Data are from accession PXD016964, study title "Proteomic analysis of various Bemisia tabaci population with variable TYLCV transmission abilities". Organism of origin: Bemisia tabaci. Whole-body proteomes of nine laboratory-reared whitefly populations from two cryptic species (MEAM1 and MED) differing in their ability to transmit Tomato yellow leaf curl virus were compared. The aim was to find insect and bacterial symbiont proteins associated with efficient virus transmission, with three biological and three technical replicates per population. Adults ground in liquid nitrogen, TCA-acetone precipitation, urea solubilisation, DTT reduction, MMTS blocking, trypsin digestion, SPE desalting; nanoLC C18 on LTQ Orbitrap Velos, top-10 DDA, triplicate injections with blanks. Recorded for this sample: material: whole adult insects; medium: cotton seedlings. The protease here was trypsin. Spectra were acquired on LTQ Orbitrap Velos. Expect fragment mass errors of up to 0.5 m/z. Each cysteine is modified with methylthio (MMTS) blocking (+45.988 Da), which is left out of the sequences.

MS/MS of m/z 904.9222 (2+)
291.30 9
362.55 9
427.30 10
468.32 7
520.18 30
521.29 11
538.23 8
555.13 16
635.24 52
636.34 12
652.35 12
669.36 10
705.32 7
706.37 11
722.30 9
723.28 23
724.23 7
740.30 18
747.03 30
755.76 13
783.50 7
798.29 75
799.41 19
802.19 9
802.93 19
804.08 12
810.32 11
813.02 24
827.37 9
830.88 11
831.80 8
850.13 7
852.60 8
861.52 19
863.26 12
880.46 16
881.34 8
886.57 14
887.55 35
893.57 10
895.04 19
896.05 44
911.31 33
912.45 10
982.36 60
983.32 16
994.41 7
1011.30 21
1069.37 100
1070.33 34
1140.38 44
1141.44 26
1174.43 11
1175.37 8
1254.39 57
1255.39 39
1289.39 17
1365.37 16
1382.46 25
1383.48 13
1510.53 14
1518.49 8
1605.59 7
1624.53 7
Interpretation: SPNQQNASALYDSAASGK
Certainty: 99%
Other contenders: nothing close
Molecular formula: C74H117N23O30
Bond coverage: 14 of 17
Residues whose order the peaks leave open: S13-A15, G17-K18
Ion assignments:
m/z 427.30: b4
m/z 520.18: y6
m/z 521.29: y6 iso1
m/z 538.23: b5-NH3
m/z 555.13: b5
m/z 635.24: y7
m/z 636.34: y7 iso1
m/z 669.36: b6
m/z 722.30: b7-H2O
m/z 723.28: b7-NH3
m/z 724.23: b7-NH3 iso1
m/z 740.30: b7
m/z 755.76: y15++
m/z 798.29: y8
m/z 799.41: y8 iso1
m/z 810.32: b8-NH3
m/z 813.02: y16++
m/z 827.37: b8
m/z 861.52: y17++
m/z 896.05: parent-H2O++
m/z 911.31: y9
m/z 912.45: y9 iso1
m/z 982.36: y10
m/z 983.32: y10 iso1
m/z 994.41: b10-NH3
m/z 1011.30: b10
m/z 1069.37: y11
m/z 1070.33: y11 iso1
m/z 1140.38: y12
m/z 1141.44: y12 iso1
m/z 1174.43: b11
m/z 1175.37: b11 iso1
m/z 1254.39: y13
m/z 1255.39: y13 iso1
m/z 1289.39: b12
m/z 1382.46: y14
m/z 1383.48: y14 iso1
m/z 1510.53: y15
m/z 1518.49: b15
m/z 1605.59: b16
m/z 1624.53: y16